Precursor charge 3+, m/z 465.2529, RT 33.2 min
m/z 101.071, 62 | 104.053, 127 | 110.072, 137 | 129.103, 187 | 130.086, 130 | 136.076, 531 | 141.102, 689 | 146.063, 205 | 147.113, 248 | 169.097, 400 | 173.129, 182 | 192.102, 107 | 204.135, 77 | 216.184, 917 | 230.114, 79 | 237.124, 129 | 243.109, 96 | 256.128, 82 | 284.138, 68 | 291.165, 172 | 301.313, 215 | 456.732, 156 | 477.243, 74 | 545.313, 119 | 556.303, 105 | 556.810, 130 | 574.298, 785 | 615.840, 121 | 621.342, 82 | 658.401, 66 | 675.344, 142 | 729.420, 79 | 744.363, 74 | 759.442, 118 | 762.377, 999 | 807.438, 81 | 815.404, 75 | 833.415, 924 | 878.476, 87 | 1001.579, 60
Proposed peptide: YTQELTLNRQK
ID confidence: 0.99
Modifications: none; Precursor error: +0.5 ppm; Residues whose order the peaks leave open: T2-Q3, E4-L5, N8-Q10
Peaks accounted for:
136.076: imm(Y)
147.113: y1
129.103: y1-H2O
130.086: y1-NH3
556.810: y9-NH3²⁺
237.124: a2
615.840: y10²⁺
545.313: y4
759.442: y6
658.401: y5
101.071: imm(Q)
1001.579: y8

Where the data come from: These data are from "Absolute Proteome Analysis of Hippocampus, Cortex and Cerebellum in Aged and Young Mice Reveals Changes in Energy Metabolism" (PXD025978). This sample is of Mus musculus origin. Digest: trypsin. The measurements used Q Exactive HF as the mass spectrometer and HCD for fragmentation.